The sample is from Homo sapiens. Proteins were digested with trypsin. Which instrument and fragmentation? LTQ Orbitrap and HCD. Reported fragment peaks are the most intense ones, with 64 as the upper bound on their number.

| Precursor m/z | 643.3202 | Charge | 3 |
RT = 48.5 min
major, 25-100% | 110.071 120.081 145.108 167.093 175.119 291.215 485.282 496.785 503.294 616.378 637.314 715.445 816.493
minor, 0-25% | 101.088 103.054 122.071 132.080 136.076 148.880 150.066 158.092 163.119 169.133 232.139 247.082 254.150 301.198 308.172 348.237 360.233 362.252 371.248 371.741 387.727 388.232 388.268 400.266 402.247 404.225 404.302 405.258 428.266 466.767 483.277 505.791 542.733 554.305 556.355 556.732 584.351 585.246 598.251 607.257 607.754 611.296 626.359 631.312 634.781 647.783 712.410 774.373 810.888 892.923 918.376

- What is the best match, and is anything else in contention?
  [iTRAQ4plex]-YSFC[Carbamidomethyl]TDH[Carbamidomethyl]TVLVQTR [0.90]

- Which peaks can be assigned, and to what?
  y6 = 715.445, y5 = 616.378, y4-H2O = 485.282, parent-H2O³⁺ = 637.314, y4 = 503.294, y8-H2O²⁺ = 496.785, y7 = 816.493, imm. H = 110.071, tag ion = 145.108, imm. F = 120.081, y1 = 175.119, b6 = 918.376, y3 = 404.225, y8²⁺ = 505.791, b7²⁺ = 556.732, imm. Y = 136.076, y1-NH3 = 158.092, b8-H2O²⁺ = 598.251, b9-H2O²⁺ = 647.783, b8²⁺ iso1 = 607.754, y13²⁺ = 810.888, b1 = 308.172, b8²⁺ = 607.257

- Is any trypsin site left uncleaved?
  None present.

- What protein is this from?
  Fibronectin (FN1, P02751), residues 398 to 411.

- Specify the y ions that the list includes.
  y1, y3, y4, y5, y6, y7, y8 and y13.